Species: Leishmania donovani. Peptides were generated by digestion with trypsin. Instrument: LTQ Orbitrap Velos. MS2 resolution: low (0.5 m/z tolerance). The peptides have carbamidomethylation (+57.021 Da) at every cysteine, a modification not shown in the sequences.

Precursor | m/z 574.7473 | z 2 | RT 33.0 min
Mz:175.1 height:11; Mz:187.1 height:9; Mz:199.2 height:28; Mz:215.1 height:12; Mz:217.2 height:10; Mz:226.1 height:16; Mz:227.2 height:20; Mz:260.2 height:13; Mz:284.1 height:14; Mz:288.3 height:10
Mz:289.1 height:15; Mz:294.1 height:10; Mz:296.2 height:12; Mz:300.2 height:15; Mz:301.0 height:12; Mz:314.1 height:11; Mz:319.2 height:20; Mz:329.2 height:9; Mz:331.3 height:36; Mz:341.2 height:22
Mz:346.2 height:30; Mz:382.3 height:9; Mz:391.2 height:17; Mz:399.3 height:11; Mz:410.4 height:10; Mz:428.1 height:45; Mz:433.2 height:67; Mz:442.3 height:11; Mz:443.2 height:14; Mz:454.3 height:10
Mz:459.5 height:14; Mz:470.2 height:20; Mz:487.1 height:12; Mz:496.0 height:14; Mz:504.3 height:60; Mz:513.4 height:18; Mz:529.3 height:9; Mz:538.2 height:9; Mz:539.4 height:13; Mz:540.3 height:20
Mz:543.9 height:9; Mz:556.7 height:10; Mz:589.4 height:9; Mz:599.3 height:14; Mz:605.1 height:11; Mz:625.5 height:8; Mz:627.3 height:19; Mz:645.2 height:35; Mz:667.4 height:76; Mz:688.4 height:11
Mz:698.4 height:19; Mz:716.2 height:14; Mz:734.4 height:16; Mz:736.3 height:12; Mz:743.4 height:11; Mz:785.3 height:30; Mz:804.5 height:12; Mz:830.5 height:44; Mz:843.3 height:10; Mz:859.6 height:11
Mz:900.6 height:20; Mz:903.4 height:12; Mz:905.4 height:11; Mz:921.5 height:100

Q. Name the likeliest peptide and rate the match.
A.
- GTCYYASGNR - confident, 99%

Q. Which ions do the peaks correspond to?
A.
175.1,y1
289.1,y2
319.2,b3
329.2,y3-NH3
346.2,y3
433.2,y4
454.3,a4
504.3,y5
627.3,b5-H2O
645.2,b5
667.4,y6
698.4,b6-H2O
716.2,b6
785.3,b7-H2O
830.5,y7

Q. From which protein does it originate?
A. MORN repeat family protein (CGC21_36365, A0A504XA36), residues 143 to 152 (other genes whose proteins hold it: 1).

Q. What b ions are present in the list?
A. b3, b5 and b6.

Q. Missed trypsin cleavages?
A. Missed cleavages: none.